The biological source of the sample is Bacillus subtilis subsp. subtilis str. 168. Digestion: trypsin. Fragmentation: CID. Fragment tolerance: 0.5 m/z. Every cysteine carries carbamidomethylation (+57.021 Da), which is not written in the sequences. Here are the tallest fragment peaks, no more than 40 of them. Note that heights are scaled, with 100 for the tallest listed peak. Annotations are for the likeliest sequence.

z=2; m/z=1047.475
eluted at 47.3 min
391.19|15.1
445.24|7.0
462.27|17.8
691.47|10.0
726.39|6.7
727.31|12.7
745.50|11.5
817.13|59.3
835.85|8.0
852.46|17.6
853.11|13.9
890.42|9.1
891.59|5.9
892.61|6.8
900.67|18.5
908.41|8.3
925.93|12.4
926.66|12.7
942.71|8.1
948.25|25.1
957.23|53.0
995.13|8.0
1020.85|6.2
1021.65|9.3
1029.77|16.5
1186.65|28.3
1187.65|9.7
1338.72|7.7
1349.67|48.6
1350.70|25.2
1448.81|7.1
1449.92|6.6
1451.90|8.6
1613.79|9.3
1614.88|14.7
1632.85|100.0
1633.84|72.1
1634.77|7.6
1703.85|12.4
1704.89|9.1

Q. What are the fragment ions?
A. 691.47 [y6], 942.71 [y8 +NH], 1186.65 [y10 +DE], 1349.67 [y11 +Y], 1448.81 [y12 +V], 1632.85 [y14 +PS], 817.13 [y14^2+], 1703.85 [y15 +A], 852.46 [y15^2+], 925.93 [y16^2+ +F], 391.19 [b3 +DQF], 462.27 [b4 +A], 745.50 [b7 +PSV], 908.41 [b8 +Y], 1613.79 [b14], 835.85 [b15^2+ +G], 900.67 [b16^2+ +E], 957.23 [b17^2+ +I], 1614.88 [y14-18], 445.24 [b4-17], 727.31 [b7-18], 890.42 [b8-18], 1187.65 [y10 M+1], 1350.70 [y11 M+1], 1449.92 [y12 M+1], 1633.84 [y14 M+1], 1704.89 [y15 M+1]

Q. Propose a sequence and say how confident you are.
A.
1. DQFAPSVYDENHPIGEIY 99%

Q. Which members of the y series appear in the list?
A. y6, y8, y10, y11, y12, y14, y15 and y16.

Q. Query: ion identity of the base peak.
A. The ion at m/z 1632.85 is y14, corresponding to the last 14 residues (PSVYDENHPIGEIY), charge 1+.

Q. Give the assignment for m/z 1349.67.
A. What appears at m/z 1349.67 is y11, namely the last 11 residues (YDENHPIGEIY), charge 1+.

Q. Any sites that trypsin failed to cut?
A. None present.